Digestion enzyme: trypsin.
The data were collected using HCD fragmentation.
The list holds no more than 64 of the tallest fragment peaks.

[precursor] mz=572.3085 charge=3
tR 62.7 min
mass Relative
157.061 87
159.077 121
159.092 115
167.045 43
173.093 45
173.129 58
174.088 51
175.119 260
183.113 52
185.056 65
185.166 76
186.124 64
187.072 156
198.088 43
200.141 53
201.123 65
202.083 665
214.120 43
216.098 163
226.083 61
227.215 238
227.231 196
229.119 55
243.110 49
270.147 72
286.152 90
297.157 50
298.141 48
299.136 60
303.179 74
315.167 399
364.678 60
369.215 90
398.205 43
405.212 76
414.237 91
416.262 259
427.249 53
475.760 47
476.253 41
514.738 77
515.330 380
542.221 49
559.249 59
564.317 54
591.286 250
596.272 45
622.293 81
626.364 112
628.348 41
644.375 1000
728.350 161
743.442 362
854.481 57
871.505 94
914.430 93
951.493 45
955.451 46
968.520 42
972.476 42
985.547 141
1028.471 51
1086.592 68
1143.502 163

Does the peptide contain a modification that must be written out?
No, none to report.

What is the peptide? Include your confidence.
- SNLVNTTNQVEVLQR (99%)

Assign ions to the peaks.
  174.09 a2
  175.12 y1
  185.06 b2-NH3
  186.12 internal VN-CO
  198.09 internal NT-H2O
  201.12 internal VE-CO
  202.08 b2
  214.12 internal VN
  216.10 internal NT
  229.12 internal VE
  243.11 internal NQ
  286.15 y2-NH3
  297.16 b3-H2O
  298.14 b3-NH3
  303.18 y2
  315.17 b3
  414.24 b4
  416.26 y3
  427.25 y7-H2O^2
  515.33 y4
  626.36 y5-H2O
  644.38 y5
  743.44 y6
  854.48 y7-NH3
  871.51 y7
  955.45 b9-NH3
  968.52 y8-NH3
  972.48 b9
  985.55 y8
  1086.59 y9

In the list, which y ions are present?
y1, y2, y3, y4, y5, y6, y7, y8 and y9.